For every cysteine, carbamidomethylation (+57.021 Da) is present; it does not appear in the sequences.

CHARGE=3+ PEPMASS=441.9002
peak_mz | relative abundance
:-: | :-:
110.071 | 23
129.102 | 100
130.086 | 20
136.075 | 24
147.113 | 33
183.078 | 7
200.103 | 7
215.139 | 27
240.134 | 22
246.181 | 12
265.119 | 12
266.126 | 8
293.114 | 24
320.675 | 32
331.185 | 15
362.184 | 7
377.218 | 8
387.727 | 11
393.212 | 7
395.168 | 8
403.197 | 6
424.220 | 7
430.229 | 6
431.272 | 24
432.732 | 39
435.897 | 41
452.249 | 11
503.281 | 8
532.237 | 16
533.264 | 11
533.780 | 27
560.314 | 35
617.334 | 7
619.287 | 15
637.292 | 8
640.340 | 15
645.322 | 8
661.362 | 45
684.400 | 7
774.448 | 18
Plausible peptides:
#1 EKYEITEQRK [secure, 99%]
Mods: none
Intensity explained: 69%
Bond coverage: 7 of 9
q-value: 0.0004
Observed mass: 1322.679 Da
Identified fragments: y1 147.113, y3 431.272, y4 560.314, y5 661.362, y5++ 331.185, y6 774.448, y6++ 387.727, y7++ 452.249, y8++ 533.780, y1-H2O 129.102, y1-NH3 130.086, b2-H2O 240.134, b3-H2O 403.197, b4-H2O 532.237, b5-H2O 645.322, a3 393.212, parent-H2O+++ 435.897, internal IT 215.139, internal YE-CO 265.119, internal YE 293.114, Y immonium 136.075

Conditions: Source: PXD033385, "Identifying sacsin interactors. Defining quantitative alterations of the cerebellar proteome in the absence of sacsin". Organisms in this study: Homo sapiens and Mus musculus. Experimental condition: strain: C57BL/6; material: cerebellum; genotype: Sacs knockout; extract: whole tissue lysate (8 M urea); method: Orbitrap Exploris 480. Digestion of the proteins employed trypsin. Fragmentation was carried out by HCD.